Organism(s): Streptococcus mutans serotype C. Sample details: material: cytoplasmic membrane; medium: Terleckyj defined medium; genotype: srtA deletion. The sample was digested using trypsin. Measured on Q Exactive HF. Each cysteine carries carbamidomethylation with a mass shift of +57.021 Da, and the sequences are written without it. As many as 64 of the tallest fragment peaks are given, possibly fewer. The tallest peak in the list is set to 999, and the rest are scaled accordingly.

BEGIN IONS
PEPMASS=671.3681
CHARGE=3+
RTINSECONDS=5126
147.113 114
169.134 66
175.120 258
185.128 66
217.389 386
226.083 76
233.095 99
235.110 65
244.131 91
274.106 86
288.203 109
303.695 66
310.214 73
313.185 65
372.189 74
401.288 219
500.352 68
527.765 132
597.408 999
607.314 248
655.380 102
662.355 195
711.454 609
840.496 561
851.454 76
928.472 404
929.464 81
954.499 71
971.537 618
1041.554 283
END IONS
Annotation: 175.120 is y1, 288.203 is y2, 401.288 is y3, 500.352 is y4, 597.408 is y5, 711.454 is y6, 840.496 is y7, 971.537 is y8, 244.131 is b2, 655.380 is b7, 928.472 is b10, 1041.554 is b11, 954.499 is y8-NH3, 185.128 is int AI, 274.106 is int SEG, 310.214 is int PVI, 313.185 is int GAAI
Leading candidate: DKVGAAISEGIMENPVIIR, probability 0.99
PTMs: none | Precursor mass error: +2.6 ppm | Share of listed intensity explained: 74% | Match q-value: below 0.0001 | Stretches of unproven order: D1-K2, V3-I7, S8-G10